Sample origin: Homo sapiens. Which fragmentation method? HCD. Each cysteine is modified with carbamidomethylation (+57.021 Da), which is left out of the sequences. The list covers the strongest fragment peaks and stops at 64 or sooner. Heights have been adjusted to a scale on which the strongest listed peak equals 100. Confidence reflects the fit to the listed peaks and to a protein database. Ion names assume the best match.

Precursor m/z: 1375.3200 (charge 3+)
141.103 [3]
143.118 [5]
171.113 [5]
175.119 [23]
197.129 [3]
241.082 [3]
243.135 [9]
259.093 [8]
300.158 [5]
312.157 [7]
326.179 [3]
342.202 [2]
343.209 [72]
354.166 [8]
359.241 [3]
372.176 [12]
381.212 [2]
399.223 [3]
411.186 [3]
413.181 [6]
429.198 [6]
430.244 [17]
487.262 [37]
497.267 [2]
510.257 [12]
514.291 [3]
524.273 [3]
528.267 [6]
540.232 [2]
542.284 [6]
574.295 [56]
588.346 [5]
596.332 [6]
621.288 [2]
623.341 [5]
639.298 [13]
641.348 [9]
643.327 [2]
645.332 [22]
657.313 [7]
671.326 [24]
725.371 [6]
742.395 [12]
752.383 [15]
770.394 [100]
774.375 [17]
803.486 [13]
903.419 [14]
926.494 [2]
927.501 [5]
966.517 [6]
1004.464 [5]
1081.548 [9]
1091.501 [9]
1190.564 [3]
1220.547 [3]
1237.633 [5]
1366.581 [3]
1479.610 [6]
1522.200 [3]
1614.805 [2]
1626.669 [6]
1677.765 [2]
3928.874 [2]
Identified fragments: 175.119 [y1], 343.209 [y3], 430.244 [y4], 487.262 [y5], 574.295 [y6], 645.332 [y7], 774.375 [y8], 903.419 [y9], 1004.464 [y10], 1091.501 [y11], 1220.547 [y12], 528.267 [b4], 657.313 [b5], 326.179 [y3-NH3], 510.257 [b4-H2O], 639.298 [b5-H2O], 197.129 [internal VP], 241.082 [internal EE-H2O], 243.135 [internal EL], 259.093 [internal EE], 300.158 [internal ALD], 312.157 [internal PVD], 342.202 [internal LEV], 354.166 [internal EEL-H2O], 372.176 [internal EEL], 429.198 [internal EALD]
Ranking:
1. (+43.01)-LEELEVPVDPPPSSPAQEALDLLFNCESTEEASGSPAR [85%]
Modified residues: carbamylation on the N-terminus
Calculated mass: 4122.9216 Da
Mass error: +4.0 ppm
Bond coverage: 13 of 37
Protein match: Sorting nexin-15 (SNX15, Q9NRS6)
Protein's organism: Homo sapiens
Measured neutral mass: 4122.938 Da